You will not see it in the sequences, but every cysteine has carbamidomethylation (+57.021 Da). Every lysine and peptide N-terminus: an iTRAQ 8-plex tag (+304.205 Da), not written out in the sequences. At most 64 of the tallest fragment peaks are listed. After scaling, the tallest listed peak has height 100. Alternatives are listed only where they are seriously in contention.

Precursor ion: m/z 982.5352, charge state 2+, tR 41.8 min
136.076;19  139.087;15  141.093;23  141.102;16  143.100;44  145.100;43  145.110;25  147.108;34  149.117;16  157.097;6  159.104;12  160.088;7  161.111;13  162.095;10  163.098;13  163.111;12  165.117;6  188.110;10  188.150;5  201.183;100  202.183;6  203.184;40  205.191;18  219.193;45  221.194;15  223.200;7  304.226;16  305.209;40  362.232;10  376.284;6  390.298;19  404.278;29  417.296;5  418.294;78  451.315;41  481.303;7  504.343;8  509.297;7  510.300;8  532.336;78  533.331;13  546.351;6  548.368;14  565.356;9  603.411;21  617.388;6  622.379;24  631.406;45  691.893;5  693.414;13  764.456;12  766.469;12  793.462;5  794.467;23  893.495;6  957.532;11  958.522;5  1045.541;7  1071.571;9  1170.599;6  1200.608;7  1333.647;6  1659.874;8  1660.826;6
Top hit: INVYYNEAAGNK (99%)
PTMs: only the fixed ones | Formula: C74[13C]14H138N22[15N]2O26 | Calculated monoisotopic mass: 1963.0624 Da | Matched intensity: 40% | Bond coverage: 11 of 11 | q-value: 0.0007 | Taxon: Homo sapiens | Neutral mass: 1963.056 Da
Explained peaks: Imm-Y = 136.076 | tag ion = 305.209 | a1 = 390.298 | b1 = 418.294 | y1 = 451.315 | a2 = 504.343 | b2 = 532.336 | y2 = 565.356 | a3 = 603.411 | y3 = 622.379 | b3 = 631.406 | y4 = 693.414 | y5 = 764.456 | a4 = 766.469 | b4 = 794.467 | y6 = 893.495 | b5 = 957.532 | b6 = 1071.571 | y8 = 1170.599 | b7 = 1200.608

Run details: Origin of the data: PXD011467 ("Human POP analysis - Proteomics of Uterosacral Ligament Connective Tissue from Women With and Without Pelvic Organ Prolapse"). organism=Homo sapiens. Conditions of this sample: material: uterosacral ligament connective tissue. Enzyme used for proteolysis: trypsin. Instrument used: Q Exactive.